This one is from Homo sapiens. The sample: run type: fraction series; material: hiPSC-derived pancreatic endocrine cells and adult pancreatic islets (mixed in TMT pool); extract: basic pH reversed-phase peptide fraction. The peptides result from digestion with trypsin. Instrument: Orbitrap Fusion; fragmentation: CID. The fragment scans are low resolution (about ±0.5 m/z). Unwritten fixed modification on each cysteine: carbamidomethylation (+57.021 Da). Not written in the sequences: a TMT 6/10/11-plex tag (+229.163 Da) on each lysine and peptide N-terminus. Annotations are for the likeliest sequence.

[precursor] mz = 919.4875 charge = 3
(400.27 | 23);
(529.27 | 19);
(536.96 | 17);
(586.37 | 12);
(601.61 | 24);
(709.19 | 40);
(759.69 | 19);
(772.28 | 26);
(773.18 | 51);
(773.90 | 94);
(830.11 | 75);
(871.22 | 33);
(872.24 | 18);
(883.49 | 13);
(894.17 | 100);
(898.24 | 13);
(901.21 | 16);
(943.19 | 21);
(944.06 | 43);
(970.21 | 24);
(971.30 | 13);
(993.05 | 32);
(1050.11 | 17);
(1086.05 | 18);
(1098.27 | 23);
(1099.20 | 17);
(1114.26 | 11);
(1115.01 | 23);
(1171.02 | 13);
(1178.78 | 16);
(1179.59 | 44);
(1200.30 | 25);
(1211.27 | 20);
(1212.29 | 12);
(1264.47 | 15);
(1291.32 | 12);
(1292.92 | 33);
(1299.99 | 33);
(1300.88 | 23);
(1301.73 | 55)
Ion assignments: 400.27: y3; 529.27: y4; 536.96: b5++; 586.37: b3; 601.61: b6++; 709.19: b8++; 772.28: y6; 773.90: b9++; 830.11: b10++; 871.22: y7; 872.24: y7 13C; 894.17: b11++; 898.24: y15-H2O++; 943.19: b12++ or b4; 970.21: y8; 971.30: y8 13C; 993.05: b13++; 1050.11: b14++; 1086.05: y16++; 1098.27: y9; 1099.20: y9 13C; 1115.01: b15++; 1179.59: b16++; 1200.30: y18++; 1211.27: y10; 1212.29: y10 13C; 1291.32: b18++
What it could be:
  QVEKEETNEIQVVNEEPQR: near certain
Chemical formula: C111[13C]8H196N30[15N]2O42; Monoisotopic mass: 2755.4394 Da; Precursor error: +0.5 ppm; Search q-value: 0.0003; Protein match: Golgi membrane protein 1 (GOLM1, Q8NBJ4); Neutral mass: 2755.441 Da